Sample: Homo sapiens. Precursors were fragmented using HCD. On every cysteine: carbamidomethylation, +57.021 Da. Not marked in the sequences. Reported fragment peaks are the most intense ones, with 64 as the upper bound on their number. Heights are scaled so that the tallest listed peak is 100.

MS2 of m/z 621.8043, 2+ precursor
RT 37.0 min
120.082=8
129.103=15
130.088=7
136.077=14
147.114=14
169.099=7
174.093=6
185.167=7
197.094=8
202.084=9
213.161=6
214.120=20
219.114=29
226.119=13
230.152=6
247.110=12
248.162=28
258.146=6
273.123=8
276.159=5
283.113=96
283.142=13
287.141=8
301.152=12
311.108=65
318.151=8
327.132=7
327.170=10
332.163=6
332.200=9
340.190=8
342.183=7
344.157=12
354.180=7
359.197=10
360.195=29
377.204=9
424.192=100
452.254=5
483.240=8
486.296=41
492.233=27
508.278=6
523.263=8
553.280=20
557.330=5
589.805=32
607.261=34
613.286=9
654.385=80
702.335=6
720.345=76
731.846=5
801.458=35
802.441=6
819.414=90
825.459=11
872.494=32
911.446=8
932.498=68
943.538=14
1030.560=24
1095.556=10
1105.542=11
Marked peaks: y1 147.114; y2 248.162; y3 377.204; y4 492.233; y5 607.261; y6 720.345; y7 819.414; y8 932.498; y9 1095.556; b2 311.108; b3 424.192; b4 523.263; y1-H2O 129.103; y1-NH3 130.088; y2-H2O 230.152; y3-H2O 359.197; y6-H2O 702.335; b2-CH4SO 247.110; b3-CH4SO 360.195; a2 283.113; p-CH4SO^2 589.805; p-NH3^2 613.286; LV-CO internal 185.167; LV internal 213.161; Imm-Y 136.077
Ranked matches:
- M(+15.99)YLVIDDETK (confident)
Molecular formula: C54H87N11O20S
Precursor error: +7.3 ppm
Share of listed intensity explained: 59%
Bonds covered: 9 of 9
Protein match: Hydroxyacylglutathione hydrolase, mitochondrial (HAGH, Q16775)
Residues: 62-71
Stretches of unproven order: none